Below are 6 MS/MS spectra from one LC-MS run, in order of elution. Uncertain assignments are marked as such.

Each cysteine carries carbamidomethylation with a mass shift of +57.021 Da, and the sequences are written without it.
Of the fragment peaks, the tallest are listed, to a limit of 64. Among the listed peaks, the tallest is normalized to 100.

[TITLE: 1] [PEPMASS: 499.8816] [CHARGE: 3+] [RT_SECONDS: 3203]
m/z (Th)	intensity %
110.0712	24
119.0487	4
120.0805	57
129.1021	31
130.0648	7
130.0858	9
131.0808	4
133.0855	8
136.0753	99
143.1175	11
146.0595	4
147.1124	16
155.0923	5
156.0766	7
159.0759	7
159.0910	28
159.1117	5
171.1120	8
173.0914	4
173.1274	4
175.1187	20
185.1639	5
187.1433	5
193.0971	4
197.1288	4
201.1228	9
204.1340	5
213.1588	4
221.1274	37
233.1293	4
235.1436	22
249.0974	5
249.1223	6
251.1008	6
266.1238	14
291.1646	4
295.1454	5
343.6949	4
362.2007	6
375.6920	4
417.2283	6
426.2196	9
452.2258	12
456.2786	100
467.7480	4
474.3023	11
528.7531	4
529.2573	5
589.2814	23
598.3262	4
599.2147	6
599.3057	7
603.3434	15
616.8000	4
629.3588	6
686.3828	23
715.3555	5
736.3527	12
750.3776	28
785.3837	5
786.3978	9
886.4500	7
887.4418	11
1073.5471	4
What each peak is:
| m/z | ion |
|---|---|
| 110.0712 | imm. H |
| 120.0805 | imm. F |
| 136.0753 | imm. Y |
| 156.0766 | y1 |
| 159.0910 | imm. W |
| 249.0974 | b2-NH3 |
| 266.1238 | b2 |
| 295.1454 | y4^2 |
| 426.2196 | y3 |
| 589.2814 | y4 |
| 599.2147 | b4 |
| 736.3527 | y5 |
Top candidate: HQW[Dioxidation]DYFYNRH
Match confidence: 75%

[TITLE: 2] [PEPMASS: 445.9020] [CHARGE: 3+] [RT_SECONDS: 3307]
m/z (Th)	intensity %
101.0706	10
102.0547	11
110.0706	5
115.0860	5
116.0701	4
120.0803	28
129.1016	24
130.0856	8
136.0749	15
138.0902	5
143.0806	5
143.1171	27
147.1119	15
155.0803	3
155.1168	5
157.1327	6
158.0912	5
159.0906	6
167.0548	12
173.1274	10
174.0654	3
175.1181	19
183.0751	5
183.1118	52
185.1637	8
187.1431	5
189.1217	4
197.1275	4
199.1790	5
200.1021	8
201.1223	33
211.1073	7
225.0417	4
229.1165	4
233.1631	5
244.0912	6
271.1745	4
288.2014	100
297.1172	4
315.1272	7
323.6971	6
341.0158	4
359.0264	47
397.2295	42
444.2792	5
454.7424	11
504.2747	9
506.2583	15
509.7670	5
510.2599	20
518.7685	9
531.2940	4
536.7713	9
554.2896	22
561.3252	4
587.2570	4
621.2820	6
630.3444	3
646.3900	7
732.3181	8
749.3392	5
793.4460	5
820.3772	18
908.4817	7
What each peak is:
| m/z | ion |
|---|---|
| 101.0706 | imm. Q |
| 102.0547 | a1 |
| 120.0803 | imm. F |
| 158.0912 | y1-NH3 |
| 175.1181 | y1 |
| 200.1021 | internal AQ |
| 201.1223 | a2 |
| 211.1073 | b2-H2O |
| 229.1165 | b2 |
| 244.0912 | internal QD |
| 271.1745 | y2-NH3 |
| 288.2014 | y2 |
| 315.1272 | internal AQD |
| 323.6971 | y5^2 |
| 397.2295 | y6^2 |
| 454.7424 | y7^2 |
| 504.2747 | y4 |
| 506.2583 | internal DFK[Methyl]T |
| 509.7670 | y8-H2O^2 |
| 510.2599 | y8-NH3^2 |
| 518.7685 | y8^2 |
| 554.2896 | y9^2 |
| 646.3900 | y5 |
| 793.4460 | y6 |
| 908.4817 | y7 |
Top candidate: EVAQDFK[Methyl]TDLR
Match confidence: 85%
Close rivals: EVAQDFKTD[Methyl]LR (prob. 5%)
Modifications: methylation on K7
Precursor mass error: +0.9 ppm
Residues whose order the peaks leave open: E1-V2, T8-D9

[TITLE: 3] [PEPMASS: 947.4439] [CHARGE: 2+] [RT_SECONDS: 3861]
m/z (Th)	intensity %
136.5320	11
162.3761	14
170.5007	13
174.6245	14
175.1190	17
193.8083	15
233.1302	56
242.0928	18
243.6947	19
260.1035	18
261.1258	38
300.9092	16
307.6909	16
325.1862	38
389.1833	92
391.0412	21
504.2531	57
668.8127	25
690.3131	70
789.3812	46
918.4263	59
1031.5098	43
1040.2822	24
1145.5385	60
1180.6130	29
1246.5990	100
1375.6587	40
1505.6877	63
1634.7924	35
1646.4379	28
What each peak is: nothing assigned
Top candidate: none found

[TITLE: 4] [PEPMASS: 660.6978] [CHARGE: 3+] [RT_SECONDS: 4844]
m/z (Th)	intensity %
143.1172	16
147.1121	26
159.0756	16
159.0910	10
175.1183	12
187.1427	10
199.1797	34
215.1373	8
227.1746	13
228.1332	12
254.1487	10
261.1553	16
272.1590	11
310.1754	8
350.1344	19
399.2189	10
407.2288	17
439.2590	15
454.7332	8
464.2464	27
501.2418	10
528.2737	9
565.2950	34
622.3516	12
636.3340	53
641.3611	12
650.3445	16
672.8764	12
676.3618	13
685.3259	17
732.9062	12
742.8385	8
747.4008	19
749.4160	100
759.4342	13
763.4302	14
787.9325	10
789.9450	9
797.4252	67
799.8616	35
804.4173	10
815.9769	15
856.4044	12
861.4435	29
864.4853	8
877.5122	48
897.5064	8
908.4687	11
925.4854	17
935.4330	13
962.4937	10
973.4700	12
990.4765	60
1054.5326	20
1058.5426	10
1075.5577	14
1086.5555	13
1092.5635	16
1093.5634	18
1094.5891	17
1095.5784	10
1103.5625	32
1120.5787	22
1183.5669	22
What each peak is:
| m/z | ion |
|---|---|
| 147.1121 | y1 |
| 159.0756 | a2 |
| 310.1754 | y2 |
| 350.1344 | b3 |
| 407.2288 | y3 |
| 439.2590 | y8^2 |
| 464.2464 | y4 |
| 565.2950 | y5 |
| 622.3516 | y17^3 |
| 636.3340 | y6 |
| 672.8764 | b12^2 |
| 676.3618 | b6 |
| 747.4008 | b7 |
| 749.4160 | y7 |
| 759.4342 | y14^2 |
| 815.9769 | y15^2 |
| 861.4435 | b8 |
| 877.5122 | y8 |
| 897.5064 | y16^2 |
| 962.4937 | a9 |
| 990.4765 | b9 |
| 1103.5625 | b10 |
Top candidate: DAYLK[Methyl]AANELKLATGPYK
Match confidence: 85%
Modifications: methylation on K5
Precursor mass error: -0.6 ppm
Residues whose order the peaks leave open: K5-A6

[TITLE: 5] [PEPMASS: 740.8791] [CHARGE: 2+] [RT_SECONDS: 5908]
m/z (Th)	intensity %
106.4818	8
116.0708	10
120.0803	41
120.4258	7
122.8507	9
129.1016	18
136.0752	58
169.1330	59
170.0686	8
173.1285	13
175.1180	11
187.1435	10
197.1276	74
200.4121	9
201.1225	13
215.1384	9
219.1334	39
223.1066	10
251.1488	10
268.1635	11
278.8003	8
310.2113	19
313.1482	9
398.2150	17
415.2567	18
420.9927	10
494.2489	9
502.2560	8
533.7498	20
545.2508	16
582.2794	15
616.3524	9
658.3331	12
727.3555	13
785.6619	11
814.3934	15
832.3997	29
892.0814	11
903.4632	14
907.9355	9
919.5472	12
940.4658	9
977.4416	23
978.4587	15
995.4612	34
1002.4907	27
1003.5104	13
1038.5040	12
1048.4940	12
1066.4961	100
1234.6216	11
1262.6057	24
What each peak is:
| m/z | ion |
|---|---|
| 120.0803 | imm. F |
| 136.0752 | imm. Y |
| 169.1330 | internal PV-CO |
| 197.1276 | internal PV |
| 201.1225 | y2-H2O |
| 219.1334 | y2 |
| 251.1488 | b2 |
| 268.1635 | internal APV |
| 310.2113 | internal PVI |
| 398.2150 | b3 |
| 415.2567 | y4 |
| 533.7498 | b9^2 |
| 545.2508 | b4 |
| 582.2794 | b10^2 |
| 658.3331 | b5 |
| 727.3555 | b6-H2O |
| 814.3934 | b7-H2O |
| 832.3997 | b7 |
| 977.4416 | b8-H2O |
| 995.4612 | b8 |
| 1038.5040 | a9 |
| 1048.4940 | b9-H2O |
| 1066.4961 | b9 |
| 1234.6216 | a11 |
| 1262.6057 | b11 |
Top candidate: IHFM[Oxidation]LSSYAPVIS
Match confidence: 99%
Modifications: oxidation on M4
Precursor mass error: +0.3 ppm
Cleavage: one end was not made by the enzyme
Residues whose order the peaks leave open: I1-H2, I12-S13

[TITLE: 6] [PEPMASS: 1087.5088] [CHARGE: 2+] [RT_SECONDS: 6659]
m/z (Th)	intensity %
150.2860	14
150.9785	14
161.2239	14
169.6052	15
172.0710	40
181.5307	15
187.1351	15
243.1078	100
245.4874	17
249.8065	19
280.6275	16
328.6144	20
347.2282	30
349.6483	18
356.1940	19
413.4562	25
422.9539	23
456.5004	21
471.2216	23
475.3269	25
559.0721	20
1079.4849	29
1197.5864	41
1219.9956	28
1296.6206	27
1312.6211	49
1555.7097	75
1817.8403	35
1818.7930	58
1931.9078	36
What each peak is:
| m/z | ion |
|---|---|
| 172.0710 | b2 |
| 243.1078 | b3 |
| 347.2282 | y3 |
| 356.1940 | b4 |
| 471.2216 | b5 |
| 475.3269 | y4 |
| 1197.5864 | y10 |
| 1312.6211 | y11 |
| 1555.7097 | y13 |
| 1817.8403 | y15 |
Top candidate: NGALDFGWDTFDEETKLSK as its M+1 isotope
Match confidence: 99%
Modifications: none
Residues whose order the peaks leave open: N1-G2, G7-W8, T10-T15, L17-K19

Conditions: Experimental condition: organism: bacterioplankton community (unclassified bacteria); material: seawater, 0.2-3 µm filter fraction (free-living bacteria); setting: coastal North Sea, 1 m depth, spring phytoplankton bloom; time: sampling day 7; time of day: 9 pm (late); fraction: gel slice 19. Proteolytic enzyme: trypsin. The mass spectrometer used was Q Exactive, with HCD as the fragmentation method.